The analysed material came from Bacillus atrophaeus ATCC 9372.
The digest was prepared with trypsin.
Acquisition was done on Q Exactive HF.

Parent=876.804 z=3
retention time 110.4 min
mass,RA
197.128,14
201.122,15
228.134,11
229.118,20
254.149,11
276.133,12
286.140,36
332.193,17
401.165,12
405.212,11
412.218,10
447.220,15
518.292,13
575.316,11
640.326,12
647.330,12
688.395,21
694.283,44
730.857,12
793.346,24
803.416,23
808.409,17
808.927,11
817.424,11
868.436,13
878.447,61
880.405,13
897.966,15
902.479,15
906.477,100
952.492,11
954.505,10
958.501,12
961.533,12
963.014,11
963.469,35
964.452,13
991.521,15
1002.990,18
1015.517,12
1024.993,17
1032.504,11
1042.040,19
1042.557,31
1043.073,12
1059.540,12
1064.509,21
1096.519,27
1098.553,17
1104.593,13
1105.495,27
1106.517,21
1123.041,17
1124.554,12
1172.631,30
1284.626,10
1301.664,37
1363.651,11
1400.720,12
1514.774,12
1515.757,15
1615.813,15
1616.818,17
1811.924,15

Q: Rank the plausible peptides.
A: GVEFLTGLPVTNVEGNVVDLKDGQK 99%

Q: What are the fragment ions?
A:
286.14: b3
332.19: y3
412.22: int PVTN
447.22: y4
575.32: y5
640.33: int PVTNVE
647.33: b6
688.40: y6
803.42: y7
808.41: y15^2
897.97: y17-NH3^2
902.48: y8
906.48: y17^2
954.51: y18-NH3^2
963.01: y18^2
991.52: y19^2
1042.04: y20^2
1098.55: y10-NH3
1172.63: y11
1284.63: y12-NH3
1301.66: y12
1400.72: y13
1514.77: y14
1615.81: y15
1616.82: y15 13C
1811.92: y17
Apparently also in the isolation window: AVDDLSFDIYKGETLGLVGESGC[Carbamidomethyl]GK, charge 3, m/z 877.43; its peaks: b4 401.17, y7 694.28, y8 793.35, y14 1363.65